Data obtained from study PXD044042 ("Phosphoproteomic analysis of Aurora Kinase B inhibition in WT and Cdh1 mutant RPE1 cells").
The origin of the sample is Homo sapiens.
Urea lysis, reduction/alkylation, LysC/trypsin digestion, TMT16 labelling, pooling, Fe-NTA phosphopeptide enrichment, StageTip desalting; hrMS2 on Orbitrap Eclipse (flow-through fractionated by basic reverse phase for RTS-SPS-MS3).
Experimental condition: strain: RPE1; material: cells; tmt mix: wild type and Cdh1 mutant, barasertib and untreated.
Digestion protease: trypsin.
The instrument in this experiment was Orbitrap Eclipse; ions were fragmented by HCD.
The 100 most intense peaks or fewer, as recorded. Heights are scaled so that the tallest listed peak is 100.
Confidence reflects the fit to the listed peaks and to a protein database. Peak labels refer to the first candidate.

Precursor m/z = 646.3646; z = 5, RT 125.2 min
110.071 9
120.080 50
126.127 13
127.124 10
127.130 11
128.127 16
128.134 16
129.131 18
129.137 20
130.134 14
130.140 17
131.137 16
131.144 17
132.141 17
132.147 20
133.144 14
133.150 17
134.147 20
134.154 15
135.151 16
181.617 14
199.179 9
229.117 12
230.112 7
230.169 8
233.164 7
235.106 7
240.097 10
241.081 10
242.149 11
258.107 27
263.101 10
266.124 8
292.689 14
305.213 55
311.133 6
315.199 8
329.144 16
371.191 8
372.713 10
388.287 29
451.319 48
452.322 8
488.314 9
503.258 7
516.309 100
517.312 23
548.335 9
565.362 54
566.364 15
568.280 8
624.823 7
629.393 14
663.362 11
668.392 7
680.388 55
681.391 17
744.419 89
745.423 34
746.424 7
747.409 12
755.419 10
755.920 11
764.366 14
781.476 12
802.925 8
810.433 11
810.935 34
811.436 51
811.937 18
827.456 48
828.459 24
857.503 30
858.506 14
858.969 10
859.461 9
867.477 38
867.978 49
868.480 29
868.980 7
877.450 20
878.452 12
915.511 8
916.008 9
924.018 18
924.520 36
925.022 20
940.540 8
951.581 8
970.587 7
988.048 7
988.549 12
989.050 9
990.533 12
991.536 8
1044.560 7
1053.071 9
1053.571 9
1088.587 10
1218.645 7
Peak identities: 451.319 = y1 +K(+304.21), 565.362 = y2 +N, 680.388 = y3 +D, 827.456 = y4 +F, 940.540 = y5 +I, 516.309 = b2 +(+304.21)-PN, 629.393 = b3 +L, 744.419 = b4 +D, 857.503 = b5 +L, 970.587 = b6 +L, 810.935 = b11(2+), 867.477 = b12(2+) +L, 924.018 = b13(2+) +I, 988.048 = b14(2+) +Q, 548.335 = y2-NH3, 663.362 = y3-NH3, 810.433 = y4-NH3, 858.969 = b12-NH3(2+), 915.511 = b13-NH3(2+), 488.314 = a2, 229.117 = internal LD, 230.112 = internal EQ-CO, 235.106 = internal FD-CO, 240.097 = internal EQ-H2O, 242.149 = internal QL, 258.107 = internal EQ, 263.101 = internal FD, 266.124 = internal QH, 311.133 = internal QEA-H2O, 329.144 = internal QEA, 371.191 = internal LEQ, 110.071 = imm H, 120.080 = imm F, 305.213 = intact tag, 126.127 = reporter, 127.124 = reporter, 127.130 = reporter, 128.127 = reporter, 128.134 = reporter, 129.131 = reporter, 129.137 = reporter, 130.134 = reporter, 130.140 = reporter, 131.137 = reporter, 131.144 = reporter, 132.141 = reporter, 132.147 = reporter, 133.144 = reporter, 133.150 = reporter, 134.147 = reporter, 134.154 = reporter, 135.151 = reporter, 452.322 = y1 M+1, 517.312 = b2 M+1, 566.364 = y2 M+1, 681.391 = y3 M+1, 745.423 = b4 M+1, 746.424 = b4 M+2, 811.436 = b11(2+) M+1, 811.937 = b11(2+) M+2, 828.459 = y4 M+1, 858.506 = b5 M+1, 867.978 = b12(2+) M+1, 868.480 = b12(2+) M+2, 868.980 = b12(2+) M+3, 916.008 = b13-NH3(2+) M+1, 924.520 = b13(2+) M+1, 925.022 = b13(2+) M+2, 988.549 = b14(2+) M+1, 989.050 = b14(2+) M+2
Hits:
* (+304.21)-PNLDLLEQQHQLIQEALIFDNK(+304.21) (99%)
Elemental formula: C133[13C]14H237N33[15N]4O43
Theoretical neutral mass: 3226.7847 Da
Precursor mass error: +0.6 ppm
Matched intensity: 83%
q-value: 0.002
Species: Homo sapiens
Precursor neutral mass: 3226.787 Da
Residues the ladder does not order: P1-N2, E7-Q11, E15-L17